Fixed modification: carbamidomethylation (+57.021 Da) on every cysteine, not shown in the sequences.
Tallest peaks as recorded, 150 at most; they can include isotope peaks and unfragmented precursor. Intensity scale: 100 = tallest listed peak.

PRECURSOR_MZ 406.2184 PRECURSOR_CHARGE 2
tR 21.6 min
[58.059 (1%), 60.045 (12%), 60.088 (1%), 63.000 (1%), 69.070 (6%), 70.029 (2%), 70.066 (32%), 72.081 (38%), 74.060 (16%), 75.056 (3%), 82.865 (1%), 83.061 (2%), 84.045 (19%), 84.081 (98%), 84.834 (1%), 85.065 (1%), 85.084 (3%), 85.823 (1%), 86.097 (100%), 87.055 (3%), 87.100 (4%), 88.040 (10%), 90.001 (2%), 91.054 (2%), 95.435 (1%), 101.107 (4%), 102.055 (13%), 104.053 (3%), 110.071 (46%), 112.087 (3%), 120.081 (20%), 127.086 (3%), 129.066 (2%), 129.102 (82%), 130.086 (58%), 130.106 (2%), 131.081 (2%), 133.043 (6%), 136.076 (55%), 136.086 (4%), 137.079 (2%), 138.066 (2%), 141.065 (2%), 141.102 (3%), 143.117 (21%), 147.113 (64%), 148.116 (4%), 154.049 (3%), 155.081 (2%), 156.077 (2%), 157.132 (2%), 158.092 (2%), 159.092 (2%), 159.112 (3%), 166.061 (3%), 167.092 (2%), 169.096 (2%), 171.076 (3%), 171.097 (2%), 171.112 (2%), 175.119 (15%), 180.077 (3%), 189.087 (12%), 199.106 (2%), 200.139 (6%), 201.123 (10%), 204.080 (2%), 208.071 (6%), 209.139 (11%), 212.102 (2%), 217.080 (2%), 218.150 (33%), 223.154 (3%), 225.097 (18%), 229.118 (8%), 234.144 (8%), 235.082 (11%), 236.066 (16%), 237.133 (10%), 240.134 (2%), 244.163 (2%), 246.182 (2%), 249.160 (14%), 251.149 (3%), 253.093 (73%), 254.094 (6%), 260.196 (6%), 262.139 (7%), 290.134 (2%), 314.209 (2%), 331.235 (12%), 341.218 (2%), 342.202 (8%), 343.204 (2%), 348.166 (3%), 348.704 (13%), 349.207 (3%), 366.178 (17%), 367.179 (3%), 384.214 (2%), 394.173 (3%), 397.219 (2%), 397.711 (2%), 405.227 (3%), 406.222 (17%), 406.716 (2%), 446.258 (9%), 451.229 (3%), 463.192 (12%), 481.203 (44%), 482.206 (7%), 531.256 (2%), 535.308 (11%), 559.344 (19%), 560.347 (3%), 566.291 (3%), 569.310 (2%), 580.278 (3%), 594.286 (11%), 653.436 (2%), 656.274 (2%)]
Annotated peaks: imm L/I = 86.10, imm K-NH3 = 84.08, y1-H2O = 129.10, b2 = 253.09, y1 = 147.11, y1-NH3 = 130.09, imm H = 110.07, b4 = 481.20, y2 = 218.15, y5 = 559.34, a2 = 225.10, b3 = 366.18, y6 2+ = 348.70, y3 = 331.24, b4-H2O = 463.19, b5 = 594.29, b2-H2O = 235.08, a1 = 88.04, y2-NH3 = 201.12, y4 = 446.26, int(ID) = 229.12, int(IDI) = 342.20, b4 13C = 482.21, b2 13C = 254.09, y2-H2O = 200.14, imm L/I 13C = 87.10, imm K = 101.11, y1 13C = 148.12, imm K-NH3 13C = 85.08, a5 = 566.29, b3-H2O = 348.17, int(HI-CO) = 223.15, int(HI) = 251.15, y5 13C = 560.35, b3 13C = 367.18, y6 2+ 13C = 349.21, y3-NH3 = 314.21, y1-H2O 13C = 130.11, int(IDI) 13C = 343.20
Match: DHIDIAK
Match confidence: firm
PTMs: none | Precursor mass error: -1.6 ppm | Backbone bonds with an ion: 6 of 6 | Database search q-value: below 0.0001 | Taxon: Mytilus edulis | Neutral mass: 810.422 Da | Stretches of unproven order: none

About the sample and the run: This sample is of Mytilus edulis origin. Sample details: material: digestive gland mitochondria; extract: phosphoprotein enrichment; treatment: normoxic control. The proteins were cleaved with trypsin. Instrument | Q Exactive.